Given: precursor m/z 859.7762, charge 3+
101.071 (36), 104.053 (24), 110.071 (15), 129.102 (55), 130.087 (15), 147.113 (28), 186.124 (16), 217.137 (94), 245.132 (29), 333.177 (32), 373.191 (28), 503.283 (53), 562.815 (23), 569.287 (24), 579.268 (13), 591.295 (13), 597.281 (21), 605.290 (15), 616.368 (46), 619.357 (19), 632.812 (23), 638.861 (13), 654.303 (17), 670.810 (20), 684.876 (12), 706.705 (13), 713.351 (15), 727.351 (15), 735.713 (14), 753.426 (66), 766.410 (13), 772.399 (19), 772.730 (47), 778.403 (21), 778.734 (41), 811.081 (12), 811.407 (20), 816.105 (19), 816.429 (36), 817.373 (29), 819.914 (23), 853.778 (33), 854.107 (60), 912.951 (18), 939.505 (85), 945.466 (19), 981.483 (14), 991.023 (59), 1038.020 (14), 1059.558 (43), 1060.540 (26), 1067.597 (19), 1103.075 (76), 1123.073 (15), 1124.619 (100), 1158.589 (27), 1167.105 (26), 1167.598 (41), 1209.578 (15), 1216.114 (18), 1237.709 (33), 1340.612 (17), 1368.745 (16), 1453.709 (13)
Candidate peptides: {"MLQSHGYKTYMIGKWHLGLGEK": "99%"}
PTMs: none
Chemical formula: C118H181N31O30S2
Theoretical neutral mass: 2576.3032 Da
Precursor error: +1.4 ppm
Bonds covered: 18 of 21
Source protein: Sulfatase (Amuc_0121, B2ULS2)
Species: Akkermansia muciniphila
Neutral mass: 2576.307 Da
Fragment matches:
101.071 36 immonium Q
104.053 24 immonium M
110.071 15 immonium H
129.102 55 y1-H2O
130.087 15 y1-NH3
147.113 28 y1
186.124 16 int. GK
217.137 94 a2
245.132 29 b2
333.177 32 y3
373.191 28 b3
503.283 53 y5
562.815 23 y10++
569.287 24 a5
579.268 13 b5-H2O
591.295 13 n/a
597.281 21 b5
605.290 15 b10++
616.368 46 y6
619.357 19 y11++
632.812 23 n/a
638.861 13 n/a
654.303 17 b6
670.810 20 b11++
684.876 12 y12++
706.705 13 n/a
713.351 15 n/a
727.351 15 b12++
735.713 14 y19+++
753.426 66 y7
766.410 13 y13++
772.399 19 n/a
772.730 47 n/a
778.403 21 y20+++
778.734 41 y20+++ isotope
811.081 12 n/a
811.407 20 b14-NH3++
816.105 19 n/a
816.429 36 n/a
817.373 29 b7
819.914 23 b14++
853.778 33 precursor-H2O+++
854.107 60 precursor-NH3+++
912.951 18 b15++
939.505 85 y8
945.466 19 b8
981.483 14 b16++
991.023 59 y17++
1038.020 14 b17++
1059.558 43 y18++
1060.540 26 n/a
1067.597 19 y9
1103.075 76 y19++
1123.073 15 b19++
1124.619 100 y10
1158.589 27 y20-NH3++
1167.105 26 y20++
1167.598 41 y20++ isotope
1209.578 15 b10
1216.114 18 b21++
1237.709 33 y11
1340.612 17 b11
1368.745 16 y12
1453.709 13 b12

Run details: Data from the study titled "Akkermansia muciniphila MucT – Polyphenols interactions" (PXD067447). The sample was obtained from Akkermansia muciniphila ATCC BAA-835. Peptides were generated by digestion with trypsin. Which instrument and fragmentation? Orbitrap Exploris 480 and HCD.